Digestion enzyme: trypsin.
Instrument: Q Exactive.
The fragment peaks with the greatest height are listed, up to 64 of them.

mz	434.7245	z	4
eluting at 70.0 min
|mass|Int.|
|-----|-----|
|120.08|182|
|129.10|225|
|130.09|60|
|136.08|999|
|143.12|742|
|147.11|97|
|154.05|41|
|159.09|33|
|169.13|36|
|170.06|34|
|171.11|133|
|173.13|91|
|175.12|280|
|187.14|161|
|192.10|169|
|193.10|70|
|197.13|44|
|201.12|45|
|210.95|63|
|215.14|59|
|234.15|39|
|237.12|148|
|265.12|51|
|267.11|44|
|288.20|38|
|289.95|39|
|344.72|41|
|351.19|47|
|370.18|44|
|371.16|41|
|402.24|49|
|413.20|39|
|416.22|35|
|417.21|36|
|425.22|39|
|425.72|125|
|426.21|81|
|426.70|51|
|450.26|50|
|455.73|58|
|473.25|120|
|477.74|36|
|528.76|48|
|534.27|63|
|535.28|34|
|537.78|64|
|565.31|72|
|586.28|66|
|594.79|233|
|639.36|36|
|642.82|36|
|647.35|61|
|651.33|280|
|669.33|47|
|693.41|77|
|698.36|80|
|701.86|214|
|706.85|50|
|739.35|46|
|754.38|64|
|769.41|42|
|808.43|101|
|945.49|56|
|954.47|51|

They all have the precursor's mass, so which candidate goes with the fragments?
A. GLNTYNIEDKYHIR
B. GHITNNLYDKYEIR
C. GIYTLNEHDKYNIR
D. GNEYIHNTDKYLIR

C = GIYTLNEHDKYNIR.

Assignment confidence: 0.99
Labelled peaks: y1 +R = 175.12 | y2 +I = 288.20 | y3 +N = 402.24 | y4 +Y = 565.31 | y5 +K = 693.41 | y6 +D = 808.43 | y7 +H = 945.49 | y7^2 = 473.25 | y8^2 +E = 537.78 | y9^2 +N = 594.79 | y10^2 +L = 651.33 | y11^2 +T = 701.86 | b2 +GI = 171.11 | y8-H2O^2 = 528.76 | y10-NH3^2 = 642.82 | b4-H2O = 417.21 | a2 = 143.12 | TL-CO internal = 187.14 | TL-H2O internal = 197.13 | TL internal = 215.14 | YT-CO internal = 237.12 | YT internal = 265.12 | imm Y = 136.08